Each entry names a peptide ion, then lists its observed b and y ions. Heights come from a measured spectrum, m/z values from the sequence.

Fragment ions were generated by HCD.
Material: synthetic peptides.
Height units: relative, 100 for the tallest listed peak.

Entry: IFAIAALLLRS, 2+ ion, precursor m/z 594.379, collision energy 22
106.050 9 y1
261.160 79 b2
262.151 17 y2
332.197 73 b3
375.235 25 y3
445.281 30 b4
488.319 31 y4
516.318 22 b5
541.858 91 b10²⁺
587.355 22 b6
601.403 31 y5
672.440 59 y6
700.439 29 b7
743.477 100 y7
813.523 17 b8
856.561 35 y8
926.607 5 b9
927.599 89 y9
1074.667 12 y10

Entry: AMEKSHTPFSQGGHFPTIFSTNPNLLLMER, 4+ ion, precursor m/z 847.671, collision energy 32
175.119 20 y1
203.085 6 b2
304.162 8 y2
332.127 4 b3
393.184 4 b7²⁺
435.202 23 y3
460.222 4 b4
493.279 47 y8²⁺
499.230 2 b14³⁺
515.245 3 b9²⁺
547.254 5 b5
548.286 49 y4
550.300 6 y9²⁺
558.761 2 b10²⁺
614.286 17 b17³⁺
644.340 2 y11²⁺
651.981 4 b18³⁺
661.370 58 y5
684.313 8 b6
701.004 2 b19³⁺
730.014 3 b20³⁺
748.341 15 b14²⁺
774.454 36 y6
785.361 18 b7
821.875 32 b15²⁺
870.402 3 b16²⁺
888.497 26 y7
920.925 21 b17²⁺
977.467 30 b18²⁺
985.550 100 y8
1029.482 5 b9
1051.002 14 b19²⁺
1094.518 5 b20²⁺
1099.593 16 y9
1145.042 3 b21²⁺
1180.097 5 y21²⁺
1200.641 5 y10
1202.063 10 b22²⁺
1287.673 4 y11
1495.675 3 b14
1642.743 4 b15

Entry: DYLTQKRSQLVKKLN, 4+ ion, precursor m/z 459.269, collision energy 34
133.061 28 y1
246.145 7 y2
279.098 23 b2
301.205 1 y5²⁺
374.240 10 y3
375.195 1 b6²⁺
392.182 2 b3
453.246 8 b7²⁺
481.632 88 y12³⁺
496.762 2 b8²⁺
502.335 14 y4
519.326 100 y13³⁺
543.343 6 y9²⁺
560.791 2 b9²⁺
568.005 4 b14³⁺
573.681 8 y14³⁺
601.403 6 y5
607.391 19 y10²⁺
671.420 17 y11²⁺
721.944 19 y12²⁺